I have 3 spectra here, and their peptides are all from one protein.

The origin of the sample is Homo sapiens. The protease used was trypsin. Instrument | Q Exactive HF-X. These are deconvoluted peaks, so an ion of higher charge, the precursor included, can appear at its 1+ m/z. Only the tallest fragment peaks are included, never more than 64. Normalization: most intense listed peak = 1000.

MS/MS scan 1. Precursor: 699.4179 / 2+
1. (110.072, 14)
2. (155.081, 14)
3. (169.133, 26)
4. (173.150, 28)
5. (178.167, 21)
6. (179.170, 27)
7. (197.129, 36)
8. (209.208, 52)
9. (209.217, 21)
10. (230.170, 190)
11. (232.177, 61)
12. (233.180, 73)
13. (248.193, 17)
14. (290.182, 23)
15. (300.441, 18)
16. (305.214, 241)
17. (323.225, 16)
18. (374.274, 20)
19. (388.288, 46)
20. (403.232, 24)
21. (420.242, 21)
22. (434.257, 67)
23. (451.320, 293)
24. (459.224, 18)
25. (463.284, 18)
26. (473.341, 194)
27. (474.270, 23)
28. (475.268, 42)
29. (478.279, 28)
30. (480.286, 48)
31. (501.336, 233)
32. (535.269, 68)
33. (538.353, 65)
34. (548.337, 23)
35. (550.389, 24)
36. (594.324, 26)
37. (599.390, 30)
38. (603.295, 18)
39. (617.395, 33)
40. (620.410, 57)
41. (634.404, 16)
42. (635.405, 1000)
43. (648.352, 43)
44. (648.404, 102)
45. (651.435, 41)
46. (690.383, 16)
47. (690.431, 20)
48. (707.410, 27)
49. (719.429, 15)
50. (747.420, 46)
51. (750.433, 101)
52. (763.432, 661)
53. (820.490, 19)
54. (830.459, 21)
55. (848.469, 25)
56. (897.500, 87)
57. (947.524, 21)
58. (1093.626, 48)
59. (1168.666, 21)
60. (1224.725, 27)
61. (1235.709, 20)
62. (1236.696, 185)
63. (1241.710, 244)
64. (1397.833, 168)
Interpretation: (tmtpro)-PVFDPSK(tmtpro) [98%]
Assigned peaks: 305.214 [intact tag], 374.274 [a1], 451.320 [y1], 459.224 [VFDP internal], 473.341 [a2], 501.336 [b2], 538.353 [y2], 617.395 [y3-18], 620.410 [a3], 635.405 [y3], 648.404 [b3], 750.433 [y4], 763.432 [b4], 897.500 [y5], 947.524 [b6], 1397.833 [p]

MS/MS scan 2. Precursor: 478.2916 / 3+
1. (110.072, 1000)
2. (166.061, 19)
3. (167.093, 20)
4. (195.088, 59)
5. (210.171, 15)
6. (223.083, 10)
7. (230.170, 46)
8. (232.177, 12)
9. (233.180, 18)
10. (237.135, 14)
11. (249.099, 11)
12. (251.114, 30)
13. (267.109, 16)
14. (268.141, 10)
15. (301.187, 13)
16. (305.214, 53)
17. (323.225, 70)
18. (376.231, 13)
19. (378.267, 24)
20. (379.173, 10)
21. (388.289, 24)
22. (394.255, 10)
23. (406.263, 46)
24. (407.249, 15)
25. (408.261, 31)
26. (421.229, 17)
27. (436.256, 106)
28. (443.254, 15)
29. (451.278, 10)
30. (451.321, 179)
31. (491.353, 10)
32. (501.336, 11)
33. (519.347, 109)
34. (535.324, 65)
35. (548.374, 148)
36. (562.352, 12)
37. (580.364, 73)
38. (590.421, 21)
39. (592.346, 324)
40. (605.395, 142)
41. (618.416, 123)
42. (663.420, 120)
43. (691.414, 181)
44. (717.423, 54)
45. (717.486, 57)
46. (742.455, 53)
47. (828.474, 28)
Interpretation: (tmtpro)-MVGVHGPK(tmtpro) [99%]
Assigned peaks: 110.072 [Imm-H], 167.093 [HG-28 internal], 195.088 [HG internal], 237.135 [VH internal], 305.214 [intact tag], 408.261 [a1], 436.256 [b1], 443.254 [b6(2+)], 451.321 [y1], 535.324 [b2], 548.374 [y2], 592.346 [b3], 605.395 [y3], 663.420 [a4], 691.414 [b4], 742.455 [y4], 828.474 [b5]

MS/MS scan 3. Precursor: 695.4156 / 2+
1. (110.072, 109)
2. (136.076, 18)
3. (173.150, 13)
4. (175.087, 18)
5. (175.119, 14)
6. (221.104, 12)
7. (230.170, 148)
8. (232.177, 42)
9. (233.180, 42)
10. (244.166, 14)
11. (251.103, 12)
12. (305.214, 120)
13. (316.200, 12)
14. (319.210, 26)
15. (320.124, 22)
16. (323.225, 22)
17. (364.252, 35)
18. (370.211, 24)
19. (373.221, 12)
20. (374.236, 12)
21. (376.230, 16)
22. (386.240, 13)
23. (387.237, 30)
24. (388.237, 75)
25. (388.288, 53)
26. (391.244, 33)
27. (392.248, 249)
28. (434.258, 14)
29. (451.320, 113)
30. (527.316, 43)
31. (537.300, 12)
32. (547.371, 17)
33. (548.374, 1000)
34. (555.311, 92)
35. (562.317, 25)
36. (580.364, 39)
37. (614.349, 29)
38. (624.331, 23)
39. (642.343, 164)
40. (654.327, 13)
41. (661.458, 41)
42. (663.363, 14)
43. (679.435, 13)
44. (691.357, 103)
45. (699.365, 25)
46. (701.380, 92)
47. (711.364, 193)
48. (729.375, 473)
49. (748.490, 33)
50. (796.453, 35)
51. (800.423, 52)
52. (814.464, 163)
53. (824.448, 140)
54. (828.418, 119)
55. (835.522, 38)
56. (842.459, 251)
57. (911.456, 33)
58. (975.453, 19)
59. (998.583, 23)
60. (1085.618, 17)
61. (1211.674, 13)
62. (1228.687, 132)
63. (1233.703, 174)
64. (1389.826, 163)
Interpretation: (tmtpro)-SYSSIPK(tmtpro) [99%]
Assigned peaks: 136.076 [Imm-Y], 251.103 [YS internal], 305.214 [intact tag], 364.252 [a1], 392.248 [b1], 451.320 [y1], 527.316 [a2], 537.300 [b2-18], 548.374 [y2], 555.311 [b2], 614.349 [a3], 624.331 [b3-18], 642.343 [b3], 661.458 [y3], 701.380 [a4], 711.364 [b4-18], 729.375 [b4], 748.490 [y4], 814.464 [a5], 824.448 [b5-18], 835.522 [y5], 842.459 [b5], 998.583 [y6], 1389.826 [p]

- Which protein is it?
  Filamin-C (FLNC, Q14315).